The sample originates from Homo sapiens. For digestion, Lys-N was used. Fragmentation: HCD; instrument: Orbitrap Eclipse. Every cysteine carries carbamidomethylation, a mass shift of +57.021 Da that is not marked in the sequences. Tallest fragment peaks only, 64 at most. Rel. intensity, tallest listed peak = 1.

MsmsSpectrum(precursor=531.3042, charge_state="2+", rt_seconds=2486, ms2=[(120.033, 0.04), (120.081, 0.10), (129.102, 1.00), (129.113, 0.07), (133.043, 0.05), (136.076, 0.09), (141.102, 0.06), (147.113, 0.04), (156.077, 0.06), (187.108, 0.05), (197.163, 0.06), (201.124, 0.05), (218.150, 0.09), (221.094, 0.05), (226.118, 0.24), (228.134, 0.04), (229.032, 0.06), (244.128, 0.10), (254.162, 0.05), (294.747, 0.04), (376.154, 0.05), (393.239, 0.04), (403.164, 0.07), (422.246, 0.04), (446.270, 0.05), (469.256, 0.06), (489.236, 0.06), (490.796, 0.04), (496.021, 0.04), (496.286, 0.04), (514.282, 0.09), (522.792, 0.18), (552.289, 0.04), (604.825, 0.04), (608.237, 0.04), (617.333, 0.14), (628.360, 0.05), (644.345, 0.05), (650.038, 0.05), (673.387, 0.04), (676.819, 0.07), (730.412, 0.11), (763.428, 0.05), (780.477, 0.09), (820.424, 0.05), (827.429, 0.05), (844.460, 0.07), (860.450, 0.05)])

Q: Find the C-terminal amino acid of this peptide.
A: Alanine (A).

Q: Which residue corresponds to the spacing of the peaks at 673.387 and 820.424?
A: The spacing comes out at 147.037. That corresponds to methionine (M) with oxidation, residue mass 147.035.

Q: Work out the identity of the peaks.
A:
y2 +KA	218.150
y6	673.387
y7 +M(ox)	820.424
b5	617.333
b6 +L	730.412
b7 +N	844.460
y2-NH3	201.124
b7-NH3	827.429
precursor-NH3(2+)	522.792

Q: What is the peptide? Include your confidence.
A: KLM(ox)LDLNKA [99%]